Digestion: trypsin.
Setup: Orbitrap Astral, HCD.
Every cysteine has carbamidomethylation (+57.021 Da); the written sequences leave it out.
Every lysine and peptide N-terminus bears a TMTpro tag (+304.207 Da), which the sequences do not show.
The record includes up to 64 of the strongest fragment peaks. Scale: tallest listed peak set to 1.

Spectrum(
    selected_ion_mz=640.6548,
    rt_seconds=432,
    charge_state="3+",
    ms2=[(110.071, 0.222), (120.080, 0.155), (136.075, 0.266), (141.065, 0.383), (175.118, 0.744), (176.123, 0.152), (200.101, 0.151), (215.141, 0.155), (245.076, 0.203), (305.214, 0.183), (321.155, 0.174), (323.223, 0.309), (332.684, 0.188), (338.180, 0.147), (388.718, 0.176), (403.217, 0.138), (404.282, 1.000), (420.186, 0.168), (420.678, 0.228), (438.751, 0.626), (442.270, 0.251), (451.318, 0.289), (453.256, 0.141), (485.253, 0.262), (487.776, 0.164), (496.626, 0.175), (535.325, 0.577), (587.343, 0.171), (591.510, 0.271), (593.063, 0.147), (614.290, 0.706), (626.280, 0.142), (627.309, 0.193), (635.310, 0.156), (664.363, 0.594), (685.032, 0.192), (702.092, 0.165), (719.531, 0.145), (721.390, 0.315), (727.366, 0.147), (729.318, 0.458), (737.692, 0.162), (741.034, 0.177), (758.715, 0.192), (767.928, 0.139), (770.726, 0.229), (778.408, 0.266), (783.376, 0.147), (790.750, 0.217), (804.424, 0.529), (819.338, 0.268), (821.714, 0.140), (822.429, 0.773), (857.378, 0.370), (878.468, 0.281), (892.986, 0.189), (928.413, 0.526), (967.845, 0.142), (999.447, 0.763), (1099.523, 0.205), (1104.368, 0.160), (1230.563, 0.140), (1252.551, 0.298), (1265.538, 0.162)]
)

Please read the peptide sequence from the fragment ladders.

The precursor m/z of 640.6548 at charge 3+ translates to a neutral mass of 1918.943 Da.

The y series goes from the C-terminus, and its starting value is water plus a proton (19.018):
y1 175.118: +156.100 = R
y2 338.180: +163.062 = Y
y3 485.253: +147.073 = F
y4 614.290: +129.037 = E
y5 729.318: +115.028 = D
y6 857.378: +128.060 = Q
y7 928.413: +71.035 = A
y8 999.447: +71.034 = A
Whole peptide (MH+) minus the last y ion: 920.50 = an unread stretch

The b series goes from the N-terminus, and its starting value is a proton (1.007):
b1 404.282: +403.275 = V with the terminal +304.21
b2 535.325: +131.043 = M
b3 664.363: +129.038 = E
b4 721.390: +57.027 = G
b5 822.429: +101.039 = T

Given the precursor mass, the b ion at 822.429 and the y ion at 999.447 break bonds that are 99.08 apart: V

Peptide matched to the spectrum: VMEGTVAAQDEFYR, computed mass 1918.942 Da.

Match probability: 99%
Annotated peaks: 404.282 is b1 | 822.429 is b5 | 999.447 is y8 | 175.118 is y1 | 614.290 is y4 | 664.363 is b3 | 535.325 is b2 | 804.424 is b5-18 | 928.413 is y7 | 729.318 is y5 | 857.378 is y6 | 721.390 is b4 | 136.075 is immonium Y | 485.253 is y3 | 420.678 is y6-17(2+) | 245.076 is internal DE | 305.214 is tag ion | 321.155 is y2-17 | 420.186 is y6-18(2+) | 120.080 is immonium F | 176.123 is y1+i | 200.101 is internal AQ | 338.180 is y2